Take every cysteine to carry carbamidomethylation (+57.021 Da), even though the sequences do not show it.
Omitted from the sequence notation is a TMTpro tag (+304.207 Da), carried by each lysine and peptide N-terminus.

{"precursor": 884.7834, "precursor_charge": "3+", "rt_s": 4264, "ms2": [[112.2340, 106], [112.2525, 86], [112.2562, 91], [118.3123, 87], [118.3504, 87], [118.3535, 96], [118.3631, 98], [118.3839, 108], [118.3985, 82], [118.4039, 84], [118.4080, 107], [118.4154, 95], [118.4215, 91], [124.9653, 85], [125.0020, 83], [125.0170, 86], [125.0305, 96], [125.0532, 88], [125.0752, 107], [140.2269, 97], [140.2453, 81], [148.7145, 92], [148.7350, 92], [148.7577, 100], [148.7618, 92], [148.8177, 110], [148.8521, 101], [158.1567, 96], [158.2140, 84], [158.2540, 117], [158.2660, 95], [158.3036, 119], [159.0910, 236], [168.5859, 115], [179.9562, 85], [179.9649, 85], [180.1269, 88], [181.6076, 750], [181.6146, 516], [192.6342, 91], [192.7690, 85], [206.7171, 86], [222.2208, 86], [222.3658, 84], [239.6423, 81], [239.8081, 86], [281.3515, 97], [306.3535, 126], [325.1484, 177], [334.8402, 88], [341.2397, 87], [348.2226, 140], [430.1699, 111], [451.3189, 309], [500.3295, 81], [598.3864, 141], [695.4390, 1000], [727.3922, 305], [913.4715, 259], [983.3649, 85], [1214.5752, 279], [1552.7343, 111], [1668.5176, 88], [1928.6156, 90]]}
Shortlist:
#1 TYGTWWDQCPSASLPFK (confidence 90%)
Formula: C111[13C]14H180N24[15N]4O33S
Calculated monoisotopic mass: 2651.3339 Da
Share of listed intensity explained: 31%
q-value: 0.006
Protein match: F-box/LRR-repeat protein 4 (FBXL4, Q9UKA2)
Protein positions: 99-115
Species: Homo sapiens
Neutral mass: 2651.328 Da
Assigned peaks: W immonium 159.0910; y3++ 348.2226; int WDQ 430.1699; y1 451.3189; y2 598.3864; y3 695.4390; b4 727.3922; b5 913.4715; b7 1214.5752

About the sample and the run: Sample source (organism): Homo sapiens. Sample details: material: Merkel cell carcinoma cells. Cleaved with trypsin. Acquisition: HCD on Orbitrap Eclipse.